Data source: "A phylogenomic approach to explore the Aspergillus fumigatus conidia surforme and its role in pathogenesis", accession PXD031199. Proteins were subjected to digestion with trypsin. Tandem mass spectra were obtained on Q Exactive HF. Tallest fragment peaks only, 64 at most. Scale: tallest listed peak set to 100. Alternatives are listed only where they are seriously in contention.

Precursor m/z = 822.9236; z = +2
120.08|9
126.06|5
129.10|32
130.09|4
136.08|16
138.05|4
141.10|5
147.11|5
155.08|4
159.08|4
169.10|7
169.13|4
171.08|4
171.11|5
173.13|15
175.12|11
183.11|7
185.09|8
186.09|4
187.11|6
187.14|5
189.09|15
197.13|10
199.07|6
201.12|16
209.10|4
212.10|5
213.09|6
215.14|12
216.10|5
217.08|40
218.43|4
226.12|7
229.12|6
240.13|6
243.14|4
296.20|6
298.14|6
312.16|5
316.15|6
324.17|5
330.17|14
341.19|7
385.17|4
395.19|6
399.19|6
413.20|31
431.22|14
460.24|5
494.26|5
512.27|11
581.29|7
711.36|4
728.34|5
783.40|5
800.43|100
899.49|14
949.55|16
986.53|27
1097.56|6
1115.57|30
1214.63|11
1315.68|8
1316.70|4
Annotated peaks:
460.24: y5
800.43: y8
899.49: y9
986.53: y10
1115.57: y11
1214.63: y12
1315.68: y13
217.08: b2
330.17: b3
431.22: b4
171.11: y2-H2O
783.40: y8-NH3
1097.56: y11-H2O
199.07: b2-H2O
312.16: b3-H2O
413.20: b4-H2O
512.27: b5-H2O
728.34: b7-H2O
189.09: a2
169.10: internal-SV-H2O
169.13: internal-VP-CO
173.13: internal-TV-CO
183.11: internal-TV-H2O
185.09: internal-PS
187.11: internal-SV
187.14: internal-LT-CO
197.13: internal-VP
201.12: internal-TV
215.14: internal-LT
229.12: internal-VE
243.14: internal-EL
298.14: internal-VES-H2O
316.15: internal-VES
341.19: internal-PSR
ID: SELTVESVPSRPSSVA [confident, 99%]
Modified residues: none
Chemical formula: C69H117N19O27
Calculated mass: 1643.8366 Da
Precursor mass error: -2.4 ppm
Intensity explained: 69%
Termini: one end was not made by the enzyme
Order not shown by the fragments: S1-E2, P9-R11, P12-A16